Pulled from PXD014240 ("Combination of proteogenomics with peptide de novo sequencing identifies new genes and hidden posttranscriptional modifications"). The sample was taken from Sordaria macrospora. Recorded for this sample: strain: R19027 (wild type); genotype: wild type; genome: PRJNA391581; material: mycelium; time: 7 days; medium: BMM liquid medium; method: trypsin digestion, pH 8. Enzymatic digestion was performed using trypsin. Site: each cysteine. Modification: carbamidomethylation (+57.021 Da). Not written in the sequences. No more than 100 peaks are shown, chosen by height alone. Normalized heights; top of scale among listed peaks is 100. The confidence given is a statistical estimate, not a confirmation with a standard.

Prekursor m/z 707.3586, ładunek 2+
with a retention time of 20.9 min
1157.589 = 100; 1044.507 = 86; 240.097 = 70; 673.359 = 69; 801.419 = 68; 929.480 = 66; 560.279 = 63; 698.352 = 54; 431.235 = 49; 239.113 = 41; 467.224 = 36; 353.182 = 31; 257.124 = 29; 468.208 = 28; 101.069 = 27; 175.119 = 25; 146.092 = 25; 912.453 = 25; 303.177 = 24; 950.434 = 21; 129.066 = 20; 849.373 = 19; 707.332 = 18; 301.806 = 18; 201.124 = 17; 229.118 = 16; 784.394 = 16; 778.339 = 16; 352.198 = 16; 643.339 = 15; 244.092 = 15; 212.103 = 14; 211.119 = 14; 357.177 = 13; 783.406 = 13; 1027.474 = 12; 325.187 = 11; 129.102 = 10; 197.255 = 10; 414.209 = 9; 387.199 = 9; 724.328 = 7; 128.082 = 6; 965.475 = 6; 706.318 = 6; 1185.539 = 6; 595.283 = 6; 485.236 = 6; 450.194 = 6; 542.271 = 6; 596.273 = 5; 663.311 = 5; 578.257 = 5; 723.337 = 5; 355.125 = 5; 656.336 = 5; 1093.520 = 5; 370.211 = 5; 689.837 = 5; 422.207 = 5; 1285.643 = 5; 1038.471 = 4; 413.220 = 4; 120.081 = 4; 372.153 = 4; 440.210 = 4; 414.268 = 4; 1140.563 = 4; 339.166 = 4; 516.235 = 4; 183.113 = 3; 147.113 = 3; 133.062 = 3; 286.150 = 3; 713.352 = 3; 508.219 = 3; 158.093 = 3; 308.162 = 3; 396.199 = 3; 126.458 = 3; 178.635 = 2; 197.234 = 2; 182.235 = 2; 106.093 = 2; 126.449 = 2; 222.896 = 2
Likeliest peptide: QQLDQQLEQQR, 0.99
Modifications: none
Formula: C57H96N20O22
Error: +1.3 ppm
Bonds covered: 10 of 10
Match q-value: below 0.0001
Protein match: Uncharacterized protein (SMACR_07856, A0A8S8ZJD5)
Order not fixed by the main ion series: none
Fragment ions: y1 +R 175.119, y2 +Q 303.177, y3 +Q 431.235, y4 +E 560.279, y5 +L 673.359, y6 +Q 801.419, y7 +Q 929.480, y8 +D 1044.507, y9 +L 1157.589, y10 +Q 1285.643, b2 +QQ 257.124, b3 +L 370.211, b4 +D 485.236, y1-NH3 158.093, y2-NH3 286.150, y3-NH3 414.209, y4-H2O 542.271, y5-NH3 656.336, y6-H2O 783.406, y6-NH3 784.394, y7-NH3 912.453, y8-NH3 1027.474, y9-NH3 1140.563, b2-H2O 239.113, b2-NH3 240.097, b3-H2O 352.198, b3-NH3 353.182, b4-H2O 467.224, b4-NH3 468.208, b5-H2O 595.283, b5-NH3 596.273, b6-H2O 723.337, b6-NH3 724.328, b8-H2O 965.475, b9-H2O 1093.520, a1 101.069, prec-H2O²⁺ 698.352, int. LD-CO 201.124, int. LD 229.118, int. DQ 244.092, int. QLD 357.177, int. DQQ 372.153